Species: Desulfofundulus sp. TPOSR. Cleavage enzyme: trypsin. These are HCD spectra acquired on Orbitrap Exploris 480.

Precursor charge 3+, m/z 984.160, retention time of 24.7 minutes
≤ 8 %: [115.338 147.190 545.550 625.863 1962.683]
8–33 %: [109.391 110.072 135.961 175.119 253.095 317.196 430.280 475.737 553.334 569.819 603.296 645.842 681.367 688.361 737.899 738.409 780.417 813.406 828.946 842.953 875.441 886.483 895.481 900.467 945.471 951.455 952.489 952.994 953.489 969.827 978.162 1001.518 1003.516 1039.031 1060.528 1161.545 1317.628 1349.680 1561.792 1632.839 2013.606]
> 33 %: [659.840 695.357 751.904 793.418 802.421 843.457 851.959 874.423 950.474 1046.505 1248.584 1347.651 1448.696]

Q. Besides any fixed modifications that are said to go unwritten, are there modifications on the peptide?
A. No, none.

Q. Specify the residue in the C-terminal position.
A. Arginine, R.

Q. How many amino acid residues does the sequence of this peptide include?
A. 27 amino acid residues.

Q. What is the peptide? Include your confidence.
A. HDKRFEHPTGIAITVSDTAGEEEIAAR (0.99)

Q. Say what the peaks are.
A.
- 110.072: imm H
- 175.119: y1
- 253.095: b2
- 317.196: y3
- 430.280: y4
- 475.737: b7++
- 553.334: PTGIAI internal
- 603.296: b10++
- 659.840: b11++
- 688.361: y6
- 695.357: b12++
- 751.904: b13++
- 793.418: b14-H2O++
- 802.421: b14++
- 813.406: b6
- 842.953: b15-H2O++
- 843.457: b15-NH3++
- 851.959: b15++
- 874.423: y8
- 886.483: b16-H2O++
- 895.481: b16++
- 945.471: y9
- 950.474: b7
- 952.489: y19++
- 952.994: b17++
- 953.489: b17++ iso1
- 978.162: precursor-H2O+++
- 1003.516: b18++
- 1039.031: b19++
- 1046.505: y10
- 1060.528: y21-H2O++
- 1161.545: y11
- 1248.584: y12
- 1317.628: b24++
- 1347.651: y13
- 1349.680: y25++
- 1448.696: y14
- 1561.792: y15
- 1632.839: y16

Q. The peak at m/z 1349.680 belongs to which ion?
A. m/z 1349.680 = y25++; the last 25 residues (KRFEHPTGIAITVSDTAGEEEIAAR), charge 2+.

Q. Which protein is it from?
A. CO-methylating acetyl-CoA synthase corrinoid iron-sulfur protein large subunit (SAMN02745219_00979, A0A1M6DNA6, Desulfofundulus thermosubterraneus), residues 84 to 110.

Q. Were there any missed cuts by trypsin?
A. It contains 2, located after K3 and R4.

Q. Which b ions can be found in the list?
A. b2, b6, b7, b10, b11, b12, b13, b14, b15, b16, b17, b18, b19 and b24.